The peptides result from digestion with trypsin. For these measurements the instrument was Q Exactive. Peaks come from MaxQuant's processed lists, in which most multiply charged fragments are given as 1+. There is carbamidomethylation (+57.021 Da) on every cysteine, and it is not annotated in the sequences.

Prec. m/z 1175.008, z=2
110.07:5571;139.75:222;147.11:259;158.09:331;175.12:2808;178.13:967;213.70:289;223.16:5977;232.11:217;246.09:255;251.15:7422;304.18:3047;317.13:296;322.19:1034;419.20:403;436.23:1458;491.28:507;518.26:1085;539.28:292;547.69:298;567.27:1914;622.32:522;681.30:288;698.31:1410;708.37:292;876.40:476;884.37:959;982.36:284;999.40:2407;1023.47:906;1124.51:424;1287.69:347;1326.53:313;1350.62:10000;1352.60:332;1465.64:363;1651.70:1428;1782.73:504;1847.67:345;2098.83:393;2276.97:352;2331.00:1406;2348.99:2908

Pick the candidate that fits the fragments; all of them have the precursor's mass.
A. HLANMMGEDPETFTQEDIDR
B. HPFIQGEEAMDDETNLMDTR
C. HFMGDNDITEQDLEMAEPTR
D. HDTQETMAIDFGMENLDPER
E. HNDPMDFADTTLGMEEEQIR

It's A: HLANMMGEDPETFTQEDIDR. How many b and y ions does each candidate match? 18 for A, 1 for B, 1 for C, 1 for D and 1 for E.

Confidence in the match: confident, 99%
Fragment ions:
110.07  Imm-H
158.09  y(1)-NH3
175.12  y(1)
223.16  a(2)
246.09  internal NM
251.15  b(2)
304.18  b(3)-H2O
322.19  b(3)
419.20  b(4)-NH3
436.23  b(4)
518.26  y(4)
539.28  a(5)
567.27  b(5)
681.30  b(6)-NH3
698.31  b(6)
876.40  y(7)
884.37  b(8)
982.36  b(9)-NH3
999.40  b(9)
1023.47  y(8)
1124.51  y(9)
1326.53  b(12)
1350.62  y(11)
1465.64  y(12)
1651.70  y(14)
1782.73  y(15)
2098.83  y(18)
2348.99  prec